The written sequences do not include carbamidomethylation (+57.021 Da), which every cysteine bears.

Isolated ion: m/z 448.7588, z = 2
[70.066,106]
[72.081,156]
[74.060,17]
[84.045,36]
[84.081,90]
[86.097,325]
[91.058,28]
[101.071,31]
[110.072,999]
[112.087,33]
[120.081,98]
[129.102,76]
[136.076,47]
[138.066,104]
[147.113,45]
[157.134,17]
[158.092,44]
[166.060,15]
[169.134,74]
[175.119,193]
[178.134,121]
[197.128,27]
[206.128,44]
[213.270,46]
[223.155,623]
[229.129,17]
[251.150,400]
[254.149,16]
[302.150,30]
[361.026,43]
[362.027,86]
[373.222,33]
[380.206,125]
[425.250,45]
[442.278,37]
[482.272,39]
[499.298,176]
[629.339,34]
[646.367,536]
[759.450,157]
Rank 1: HLFGPVAR
Estimated confidence: 99%
Alternatives: none found
PTMs: none; Formula: C42H65N13O9; Backbone bonds with an ion: 5 of 7; Protein: Aminopeptidase (DPMN_188354, A0A9D4DQQ9); Protein's organism: Dreissena polymorpha; Observed mass: 895.503 Da; Residues whose order the peaks leave open: P5-A7
Peak identities:
- immonium P, 70.066
- immonium V, 72.081
- immonium L/I, 86.097
- immonium H, 110.072
- immonium R-NH3, 112.087
- immonium F, 120.081
- y(1)-NH3, 158.092
- int. PV-CO, 169.134
- y(1), 175.119
- int. PV, 197.128
- a(2), 223.155
- y(2)-NH3, 229.129
- b(2), 251.150
- int. GPV, 254.149
- int. FGP, 302.150
- b(3)-H2O, 380.206
- y(4)-NH3, 425.250
- y(4), 442.278
- y(5)-NH3, 482.272
- y(5), 499.298
- y(6)-NH3, 629.339
- y(6), 646.367
- y(7), 759.450

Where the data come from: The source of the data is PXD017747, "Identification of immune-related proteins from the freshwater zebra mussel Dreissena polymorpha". Origin (species): Dreissena polymorpha. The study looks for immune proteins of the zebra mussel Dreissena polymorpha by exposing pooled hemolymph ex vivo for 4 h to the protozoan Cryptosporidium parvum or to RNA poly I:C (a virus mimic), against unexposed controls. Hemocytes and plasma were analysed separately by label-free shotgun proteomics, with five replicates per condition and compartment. The enzyme used for digestion was trypsin. Acquired on Q Exactive HF.